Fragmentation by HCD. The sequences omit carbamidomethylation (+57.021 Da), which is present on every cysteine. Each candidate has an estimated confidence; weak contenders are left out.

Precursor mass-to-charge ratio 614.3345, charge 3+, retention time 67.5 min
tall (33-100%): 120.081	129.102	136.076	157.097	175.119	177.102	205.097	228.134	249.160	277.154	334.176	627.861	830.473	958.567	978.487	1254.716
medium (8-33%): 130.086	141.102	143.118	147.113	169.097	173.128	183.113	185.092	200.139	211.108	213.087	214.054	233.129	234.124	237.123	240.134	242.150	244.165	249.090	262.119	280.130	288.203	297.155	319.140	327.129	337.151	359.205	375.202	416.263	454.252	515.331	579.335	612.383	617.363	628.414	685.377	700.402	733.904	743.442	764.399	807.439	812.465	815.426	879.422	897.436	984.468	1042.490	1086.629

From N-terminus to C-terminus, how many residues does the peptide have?
It has 16 residues.

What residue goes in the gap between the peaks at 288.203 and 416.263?
Gap: 128.060 | Match: glutamine (Q) | Residue mass: 128.059

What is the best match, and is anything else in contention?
{"INFPDPAQKSDIVQLR": "99%"}

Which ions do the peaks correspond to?
F immonium = 120.081; internal-PA-CO = 141.102; internal-PA = 169.097; y1 = 175.119; internal-PD-CO = 185.092; a2 = 200.139; b2-NH3 = 211.108; internal-PD = 213.087; b2 = 228.134; internal-NF-CO = 234.124; internal-QL = 242.150; internal-NF = 262.119; y2 = 288.203; internal-PAQ = 297.155; b3 = 375.202; y3 = 416.263; y4 = 515.331; y10++ = 579.335; y11++ = 627.861; y5 = 628.414; y12++ = 685.377; y13++ = 733.904; y6 = 743.442; y14++ = 807.439; y7-H2O = 812.465; y7 = 830.473; y8 = 958.567; y9 = 1086.629; y11 = 1254.716

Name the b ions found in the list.
b2 and b3.

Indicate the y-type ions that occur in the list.
y1, y2, y3, y4, y5, y6, y7, y8, y9, y10, y11, y12, y13 and y14.

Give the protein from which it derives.
Vigilin (HDLBP, Q00341), residues 542 to 557.